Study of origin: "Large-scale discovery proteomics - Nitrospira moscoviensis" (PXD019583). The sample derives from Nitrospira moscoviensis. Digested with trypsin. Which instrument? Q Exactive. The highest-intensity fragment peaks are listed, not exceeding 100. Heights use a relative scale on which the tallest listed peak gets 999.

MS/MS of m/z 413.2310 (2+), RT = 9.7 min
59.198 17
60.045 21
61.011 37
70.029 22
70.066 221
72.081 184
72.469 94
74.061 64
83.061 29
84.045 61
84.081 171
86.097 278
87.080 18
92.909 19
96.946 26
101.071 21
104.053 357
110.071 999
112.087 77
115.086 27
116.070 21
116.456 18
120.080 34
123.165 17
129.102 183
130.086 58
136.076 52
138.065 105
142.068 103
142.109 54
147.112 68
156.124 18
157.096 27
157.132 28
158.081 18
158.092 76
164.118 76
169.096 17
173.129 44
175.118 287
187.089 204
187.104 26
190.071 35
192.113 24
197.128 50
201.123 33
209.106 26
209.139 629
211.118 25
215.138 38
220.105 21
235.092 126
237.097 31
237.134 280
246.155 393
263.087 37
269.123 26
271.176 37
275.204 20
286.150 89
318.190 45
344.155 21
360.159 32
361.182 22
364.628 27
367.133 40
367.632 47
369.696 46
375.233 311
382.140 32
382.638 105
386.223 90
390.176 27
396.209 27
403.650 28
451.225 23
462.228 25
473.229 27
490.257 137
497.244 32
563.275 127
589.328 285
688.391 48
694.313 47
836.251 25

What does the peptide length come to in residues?
A total of 7 residues.

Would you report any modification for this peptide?
Yes. To report: deamidation on N4.

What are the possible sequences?
1. HVVN[Deamidated]SLR - very strong, 99%

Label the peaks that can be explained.
m/z 175.12: y1
m/z 375.23: y3
m/z 490.26: y4
m/z 589.33: y5
m/z 688.39: y6
m/z 237.13: b2
m/z 451.23: b4
m/z 158.09: y1-NH3
m/z 271.18: y2-NH3
m/z 473.23: y4-NH3
m/z 318.19: b3-H2O
m/z 209.14: a2
m/z 173.13: int SL-CO
m/z 201.12: int SL
m/z 60.05: imm. S
m/z 72.08: imm. V
m/z 86.10: imm. L/I
m/z 110.07: imm. H
m/z 112.09: imm. R-NH3

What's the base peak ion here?
Identity of m/z 110.071: imm. H - the immonium ion of histidine.